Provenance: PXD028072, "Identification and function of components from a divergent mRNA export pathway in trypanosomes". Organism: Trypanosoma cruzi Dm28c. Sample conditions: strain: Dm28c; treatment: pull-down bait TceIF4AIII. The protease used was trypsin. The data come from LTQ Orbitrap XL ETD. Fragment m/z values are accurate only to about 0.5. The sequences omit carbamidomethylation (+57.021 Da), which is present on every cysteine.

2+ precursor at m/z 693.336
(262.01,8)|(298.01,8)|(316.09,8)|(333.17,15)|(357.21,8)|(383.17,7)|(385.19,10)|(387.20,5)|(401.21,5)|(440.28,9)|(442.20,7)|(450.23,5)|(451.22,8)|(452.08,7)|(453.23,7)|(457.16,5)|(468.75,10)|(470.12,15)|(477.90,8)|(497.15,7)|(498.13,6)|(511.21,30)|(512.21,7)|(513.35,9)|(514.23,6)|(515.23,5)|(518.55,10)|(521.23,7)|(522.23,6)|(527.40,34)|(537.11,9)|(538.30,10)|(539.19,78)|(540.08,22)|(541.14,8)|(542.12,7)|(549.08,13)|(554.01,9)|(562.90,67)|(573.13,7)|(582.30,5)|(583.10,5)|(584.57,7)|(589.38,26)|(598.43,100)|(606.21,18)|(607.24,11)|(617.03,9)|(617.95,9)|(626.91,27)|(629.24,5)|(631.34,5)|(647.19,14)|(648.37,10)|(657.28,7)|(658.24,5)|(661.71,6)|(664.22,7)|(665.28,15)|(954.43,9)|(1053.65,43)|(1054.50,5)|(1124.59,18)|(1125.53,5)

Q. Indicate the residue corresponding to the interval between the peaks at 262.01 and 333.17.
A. The separation is 71.16, consistent with alanine (A) at residue mass 71.04.

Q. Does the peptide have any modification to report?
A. No, none to report.

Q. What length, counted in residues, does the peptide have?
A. A total of 15 residues.

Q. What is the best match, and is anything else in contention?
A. RPADVGTADAVAAGD (0.99)

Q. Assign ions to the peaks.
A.
ion	m/z
y3	262.01
y4	333.17
b4	440.28
b5	539.19
b10	954.43
b10^2+	477.90
b11	1053.65
b11^2+	527.40
b12	1124.59
b12^2+	562.90
b13^2+	598.43
b14^2+	626.91
b5-18	521.23
a5	511.21
b5 iso1	540.08
b11 iso1	1054.50
b12 iso1	1125.53